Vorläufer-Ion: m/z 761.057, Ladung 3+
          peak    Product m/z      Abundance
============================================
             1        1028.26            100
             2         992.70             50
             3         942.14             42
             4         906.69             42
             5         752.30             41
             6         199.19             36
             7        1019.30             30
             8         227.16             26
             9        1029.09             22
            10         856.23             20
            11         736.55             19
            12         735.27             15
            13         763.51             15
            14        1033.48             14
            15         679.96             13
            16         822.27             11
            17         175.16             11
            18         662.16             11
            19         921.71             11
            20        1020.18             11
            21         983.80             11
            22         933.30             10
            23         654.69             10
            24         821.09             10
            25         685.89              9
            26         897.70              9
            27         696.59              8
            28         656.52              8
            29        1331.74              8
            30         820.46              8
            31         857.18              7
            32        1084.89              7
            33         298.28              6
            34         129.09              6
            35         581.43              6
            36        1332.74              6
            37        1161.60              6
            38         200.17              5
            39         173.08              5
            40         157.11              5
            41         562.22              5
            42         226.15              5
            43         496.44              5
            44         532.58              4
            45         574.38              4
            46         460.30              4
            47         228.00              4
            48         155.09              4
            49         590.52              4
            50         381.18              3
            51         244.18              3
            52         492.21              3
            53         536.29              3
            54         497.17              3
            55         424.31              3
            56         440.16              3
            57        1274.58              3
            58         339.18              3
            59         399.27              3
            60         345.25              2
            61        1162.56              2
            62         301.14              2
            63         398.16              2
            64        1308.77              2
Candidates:
- LLATATANGHGLKGNDESAGLDR | almost certain
PTMs: none
From protein: Ubiquitin carboxyl-terminal hydrolase 36 (USP36, Q9P275)
Residues: 585-607
Species: Homo sapiens
Measured neutral mass: 2280.149 Da
Ion assignments:
y(1) +R	175.16
y(4) +GLD	460.30
y(10)	1033.48
y(11) +K	1161.60
y(11)^2	581.43
y(12) +L	1274.58
y(13) +G	1331.74
y(14)^2 +H	735.27
y(15)^2 +G	763.51
y(16)^2 +N	820.46
y(17)^2 +A	856.23
y(18)^2 +T	906.69
y(19)^2 +A	942.14
y(20)^2 +T	992.70
y(20)^3	662.16
y(21)^2 +A	1028.26
y(21)^3	685.89
y(22)^2 +L	1084.89
b(2) +LL	227.16
b(3) +A	298.28
b(4) +T	399.27
y(1)-H2O	157.11
y(18)-H2O^2	897.70
y(21)-H2O^2	1019.30
b(4)-H2O	381.18
a(2)	199.19
y(20)-H2O^2 or y(20)-NH3^2	983.80
y(11) isotope	1162.56
y(13) isotope	1332.74

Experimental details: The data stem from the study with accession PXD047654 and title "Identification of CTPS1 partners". Sample organism: Homo sapiens. Conditions of this sample: strain: HEK293T; material: cells; extract: GFP-Trap immunoprecipitate, on-bead tryptic digest. The proteins underwent trypsin digestion. Fragment spectra were generated by HCD and measured on Orbitrap Fusion. MS2 resolution: low (0.5 m/z tolerance).